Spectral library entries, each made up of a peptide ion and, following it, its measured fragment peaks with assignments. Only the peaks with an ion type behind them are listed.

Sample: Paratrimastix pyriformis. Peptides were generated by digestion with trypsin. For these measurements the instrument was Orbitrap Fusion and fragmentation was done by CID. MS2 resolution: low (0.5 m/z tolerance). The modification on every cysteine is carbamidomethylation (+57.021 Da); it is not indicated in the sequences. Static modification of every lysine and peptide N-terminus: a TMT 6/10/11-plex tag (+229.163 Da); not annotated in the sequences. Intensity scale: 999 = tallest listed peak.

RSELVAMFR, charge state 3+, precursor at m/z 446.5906
158.08	189	y1-NH3
175.10	336	y1
301.83	642	b3(2+)
386.05	124	b1
407.87	298	b5(2+)
453.15	187	y3
508.83	999	b7(2+)
524.26	672	y4
525.23	191	y4 iso1
585.27	230	b3-NH3
623.23	414	y5
624.15	153	y5 iso1
736.37	500	y6
737.53	172	y6 iso1
Posterior probability: 0.99